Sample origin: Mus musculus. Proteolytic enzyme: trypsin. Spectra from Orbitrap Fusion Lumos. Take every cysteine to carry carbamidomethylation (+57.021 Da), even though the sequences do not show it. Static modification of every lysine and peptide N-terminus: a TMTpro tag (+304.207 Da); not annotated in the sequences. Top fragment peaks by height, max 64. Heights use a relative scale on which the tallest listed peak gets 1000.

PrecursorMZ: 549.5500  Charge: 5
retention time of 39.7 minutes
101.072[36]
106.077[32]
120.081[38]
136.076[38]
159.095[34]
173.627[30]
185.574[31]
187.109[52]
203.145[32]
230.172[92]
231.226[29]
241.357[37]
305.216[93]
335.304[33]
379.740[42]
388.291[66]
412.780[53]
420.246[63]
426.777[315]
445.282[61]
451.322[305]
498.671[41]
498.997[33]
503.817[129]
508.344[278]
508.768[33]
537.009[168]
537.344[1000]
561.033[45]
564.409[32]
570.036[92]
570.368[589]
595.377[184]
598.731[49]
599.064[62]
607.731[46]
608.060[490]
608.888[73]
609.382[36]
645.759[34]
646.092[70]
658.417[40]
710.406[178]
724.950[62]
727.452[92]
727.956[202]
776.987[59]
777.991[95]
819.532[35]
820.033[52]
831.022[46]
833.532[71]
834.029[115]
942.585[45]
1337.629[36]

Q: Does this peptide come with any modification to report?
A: No.

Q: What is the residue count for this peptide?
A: 14 residues in total.

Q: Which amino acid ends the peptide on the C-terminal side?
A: Lysine (K)

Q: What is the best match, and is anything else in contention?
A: DKPLKDVIIVDSGK, probability 99%

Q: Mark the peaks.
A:
537.344: b6(3+)
570.368: b7(3+)
608.060: b8(3+)
426.777: b2(2+)
451.322: y1
508.344: y2
595.377: y3
710.406: y4
305.216: whole tag
646.092: b9(3+) M+1
420.246: b1
645.759: b9(3+)
498.997: b5(3+)